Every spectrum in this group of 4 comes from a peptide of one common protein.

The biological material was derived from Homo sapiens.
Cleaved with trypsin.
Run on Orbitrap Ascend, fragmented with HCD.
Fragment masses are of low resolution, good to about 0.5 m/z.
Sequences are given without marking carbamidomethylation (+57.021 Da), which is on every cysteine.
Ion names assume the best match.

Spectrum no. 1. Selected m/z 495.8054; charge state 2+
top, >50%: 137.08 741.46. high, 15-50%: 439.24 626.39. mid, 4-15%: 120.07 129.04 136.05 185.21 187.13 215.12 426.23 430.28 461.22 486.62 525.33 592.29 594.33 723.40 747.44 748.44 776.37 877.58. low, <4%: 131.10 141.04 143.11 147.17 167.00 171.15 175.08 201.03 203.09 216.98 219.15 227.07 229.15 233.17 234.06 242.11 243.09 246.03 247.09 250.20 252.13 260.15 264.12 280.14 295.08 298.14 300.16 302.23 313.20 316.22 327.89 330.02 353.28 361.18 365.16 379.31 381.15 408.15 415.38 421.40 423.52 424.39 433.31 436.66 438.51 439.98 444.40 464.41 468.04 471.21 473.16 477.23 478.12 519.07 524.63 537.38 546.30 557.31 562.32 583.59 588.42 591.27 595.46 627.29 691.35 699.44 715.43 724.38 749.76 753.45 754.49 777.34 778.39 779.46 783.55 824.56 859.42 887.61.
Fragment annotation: y1 at 185.21 | y3 at 426.23 | y4 at 525.33 | y5 at 626.39 | y6 at 741.46 | y7 at 877.58 | y7++ at 439.24 | b2 at 250.20 | b3 at 365.16 | y6-H2O at 723.40 | y7-H2O++ at 430.28 | y5 13C at 627.29
Assignment: IK[Label:13C(6)15N(2)]DTVLQR[Label:13C(6)15N(4)] [99%]

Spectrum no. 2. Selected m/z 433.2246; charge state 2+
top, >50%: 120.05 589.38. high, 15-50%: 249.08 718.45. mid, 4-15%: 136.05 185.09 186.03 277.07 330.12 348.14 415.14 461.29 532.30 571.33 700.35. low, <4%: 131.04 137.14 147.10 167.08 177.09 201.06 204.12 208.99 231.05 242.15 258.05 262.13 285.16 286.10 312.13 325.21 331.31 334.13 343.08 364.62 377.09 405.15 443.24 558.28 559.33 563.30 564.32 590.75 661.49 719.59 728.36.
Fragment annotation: y1 at 185.09 | y2 at 348.14 | y3 at 461.29 | y4 at 532.30 | y5 at 589.38 | y6 at 718.45 | b2 at 277.07 | b3 at 334.13 | y1-H2O at 167.08 | y2-H2O at 330.12 | y3-H2O at 443.24 | y5-H2O at 571.33 | y6-H2O at 700.35 | a2 at 249.08 | a4 at 377.09 | immonium Y at 136.05 | y6 13C at 719.59
Assignment: FEGAIYR[Label:13C(6)15N(4)] [99%]

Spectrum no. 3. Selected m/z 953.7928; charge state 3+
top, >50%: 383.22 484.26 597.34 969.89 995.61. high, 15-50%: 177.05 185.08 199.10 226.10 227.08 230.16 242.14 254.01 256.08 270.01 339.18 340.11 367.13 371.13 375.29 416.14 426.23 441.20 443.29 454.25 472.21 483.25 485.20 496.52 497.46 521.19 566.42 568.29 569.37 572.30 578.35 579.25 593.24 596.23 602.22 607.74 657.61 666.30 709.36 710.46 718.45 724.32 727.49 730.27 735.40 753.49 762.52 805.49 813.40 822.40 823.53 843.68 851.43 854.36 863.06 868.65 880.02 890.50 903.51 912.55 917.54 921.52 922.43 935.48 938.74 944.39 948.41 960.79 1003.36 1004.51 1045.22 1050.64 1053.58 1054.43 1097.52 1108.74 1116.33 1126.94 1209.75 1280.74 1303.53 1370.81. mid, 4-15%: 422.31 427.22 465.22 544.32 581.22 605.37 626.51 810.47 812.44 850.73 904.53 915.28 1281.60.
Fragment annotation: y1 at 185.08 | y3 at 383.22 | y4 at 484.26 | y5 at 597.34 | y6 at 710.46 | y7 at 823.53 | y9 at 995.61 | y10 at 1108.74 | y11 at 1209.75 | y11++ at 605.37 | y18++ at 969.89 | y21++ at 1097.52 | b4 at 416.14 | b5 at 579.25 | b6 at 666.30 | b7 at 753.49 | y7-H2O at 805.49 | a8 at 822.40 | y4 13C at 485.20
Assignment: SSLQYSSPAPDGCGDQTLGDLLLTPTR[Label:13C(6)15N(4)] [99%]

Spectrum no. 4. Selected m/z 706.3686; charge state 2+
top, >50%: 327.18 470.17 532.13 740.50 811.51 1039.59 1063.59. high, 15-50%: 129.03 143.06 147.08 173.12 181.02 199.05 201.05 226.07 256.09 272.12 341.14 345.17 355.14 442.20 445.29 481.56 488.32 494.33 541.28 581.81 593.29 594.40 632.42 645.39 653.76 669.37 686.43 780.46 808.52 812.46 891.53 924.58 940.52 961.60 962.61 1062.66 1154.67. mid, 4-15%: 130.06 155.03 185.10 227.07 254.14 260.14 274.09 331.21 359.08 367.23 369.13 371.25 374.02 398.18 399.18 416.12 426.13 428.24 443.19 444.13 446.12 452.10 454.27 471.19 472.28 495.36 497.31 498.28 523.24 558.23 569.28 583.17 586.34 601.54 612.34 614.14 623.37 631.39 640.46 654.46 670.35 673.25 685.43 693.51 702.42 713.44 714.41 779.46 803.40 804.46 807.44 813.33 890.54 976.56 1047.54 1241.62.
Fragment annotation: y1 at 155.03 | y2 at 254.14 | y3 at 367.23 | y4 at 498.28 | y5 at 612.34 | y6 at 669.37 | y7 at 740.50 | y8 at 811.51 | y9 at 924.58 | y10 at 1039.59 | b3 at 274.09 | b5 at 488.32 | b2-H2O at 199.05 | b3-H2O at 256.09 | b4-H2O at 355.14 | b5-H2O at 470.17 | a4 at 345.17 | b5-H2O 13C at 471.19 | y6 13C at 670.35 | y8 13C at 812.46
Assignment: ESGVDIAAGNMLVK[Label:13C(6)15N(2)] [99%]

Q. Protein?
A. Trifunctional purine biosynthetic protein adenosine-3 (GART, P22102).

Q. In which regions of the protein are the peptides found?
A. IKDTVLQR (250-257), FEGAIYR (412-418), ESGVDIAAGNMLVK (439-452), SSLQYSSPAPDGCGDQTLGDLLLTPTR (634-660).

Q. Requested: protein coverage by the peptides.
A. Coverage 6% (56/1010 residues).